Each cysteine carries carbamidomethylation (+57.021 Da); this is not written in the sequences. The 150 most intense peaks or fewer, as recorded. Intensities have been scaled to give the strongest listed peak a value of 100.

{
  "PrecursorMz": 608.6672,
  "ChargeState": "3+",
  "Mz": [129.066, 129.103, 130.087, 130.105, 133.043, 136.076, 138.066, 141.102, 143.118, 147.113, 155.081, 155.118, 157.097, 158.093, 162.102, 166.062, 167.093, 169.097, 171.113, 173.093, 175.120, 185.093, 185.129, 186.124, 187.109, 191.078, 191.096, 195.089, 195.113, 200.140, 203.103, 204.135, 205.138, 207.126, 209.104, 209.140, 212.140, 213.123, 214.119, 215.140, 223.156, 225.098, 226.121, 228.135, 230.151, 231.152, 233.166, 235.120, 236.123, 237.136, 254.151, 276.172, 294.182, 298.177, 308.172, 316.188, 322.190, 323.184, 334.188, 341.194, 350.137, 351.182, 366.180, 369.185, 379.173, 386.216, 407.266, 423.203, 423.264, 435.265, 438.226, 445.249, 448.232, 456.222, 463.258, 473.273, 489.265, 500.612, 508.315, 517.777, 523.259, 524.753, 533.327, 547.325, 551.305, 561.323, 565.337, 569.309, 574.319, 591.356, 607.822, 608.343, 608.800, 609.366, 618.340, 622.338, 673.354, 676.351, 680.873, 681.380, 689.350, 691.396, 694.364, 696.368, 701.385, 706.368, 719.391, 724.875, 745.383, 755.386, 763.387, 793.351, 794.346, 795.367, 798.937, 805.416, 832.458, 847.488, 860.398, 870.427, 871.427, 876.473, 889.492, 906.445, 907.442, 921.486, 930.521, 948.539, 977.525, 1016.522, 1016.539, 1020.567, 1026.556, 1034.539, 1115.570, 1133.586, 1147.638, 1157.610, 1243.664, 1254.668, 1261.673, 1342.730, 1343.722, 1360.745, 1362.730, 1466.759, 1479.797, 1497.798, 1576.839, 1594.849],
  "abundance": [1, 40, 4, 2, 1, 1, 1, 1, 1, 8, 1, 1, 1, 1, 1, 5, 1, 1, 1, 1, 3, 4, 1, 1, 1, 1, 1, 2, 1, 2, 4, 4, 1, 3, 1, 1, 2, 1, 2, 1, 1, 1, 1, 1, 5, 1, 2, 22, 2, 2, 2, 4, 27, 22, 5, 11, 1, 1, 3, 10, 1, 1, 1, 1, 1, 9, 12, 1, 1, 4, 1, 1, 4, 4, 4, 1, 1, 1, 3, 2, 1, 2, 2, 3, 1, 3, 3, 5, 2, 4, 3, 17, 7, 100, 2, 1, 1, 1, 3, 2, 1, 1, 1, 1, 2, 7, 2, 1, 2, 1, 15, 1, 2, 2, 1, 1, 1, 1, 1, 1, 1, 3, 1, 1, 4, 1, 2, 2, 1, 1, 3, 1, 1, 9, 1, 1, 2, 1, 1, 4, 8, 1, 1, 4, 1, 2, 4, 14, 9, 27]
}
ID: TKPHVNIGTIGHIDHGK
Estimated confidence: confident, 99%
Other possibilities: n/a
Mods: none | Share of listed intensity explained: 39% | Bonds covered: 15 of 16 | Residues the ladder does not order: T1-K2
Matched peaks:
y1-H2O: 129.10
y1-NH3: 130.09
y1-H2O iso1: 130.11
y1: 147.11
y2-H2O: 186.12
y2-NH3: 187.11
y2: 204.14
y2 iso1: 205.14
b2-H2O: 212.14
b2-NH3: 213.12
b2: 230.15
b2 iso1: 231.15
internal IGH: 308.17
y3-H2O: 323.18
internal PHV: 334.19
y3: 341.19
internal HVN: 351.18
internal HID: 366.18
internal GHID: 423.20
internal PHVN: 448.23
y4: 456.22
y9++: 489.27
y10++: 517.78
b11-NH3++: 551.31
y5: 569.31
y11++: 574.32
internal PHVNIG: 618.34
y12-H2O++: 622.34
y13++: 680.87
y13++ iso1: 681.38
y6: 706.37
y7-H2O: 745.38
y7: 763.39
b8: 847.49
y8: 876.47
b9-H2O: 930.52
b9: 948.54
y9: 977.53
y10-H2O: 1016.52
y10: 1034.54
y11: 1147.64
y12-H2O: 1243.66
y12: 1261.67
y13-H2O: 1342.73
y13-H2O iso1: 1343.72
y13: 1360.75
y14-H2O: 1479.80
y14: 1497.80
y15-H2O: 1576.84
y15: 1594.85

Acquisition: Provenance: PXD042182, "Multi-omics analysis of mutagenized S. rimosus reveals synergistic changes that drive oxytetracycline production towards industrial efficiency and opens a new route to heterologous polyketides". This sample is of Streptomyces rimosus subsp. rimosus origin. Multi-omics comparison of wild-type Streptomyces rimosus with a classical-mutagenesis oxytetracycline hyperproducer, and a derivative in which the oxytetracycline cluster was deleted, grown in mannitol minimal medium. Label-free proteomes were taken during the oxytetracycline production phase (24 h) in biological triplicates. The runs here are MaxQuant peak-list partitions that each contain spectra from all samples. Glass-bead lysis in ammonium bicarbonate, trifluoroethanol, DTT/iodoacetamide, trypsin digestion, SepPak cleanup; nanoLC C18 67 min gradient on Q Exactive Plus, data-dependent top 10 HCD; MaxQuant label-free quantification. Recorded for this sample: material: cells. The proteins had been digested by trypsin. Charge deconvolution was applied to those fragments whose charge was readable.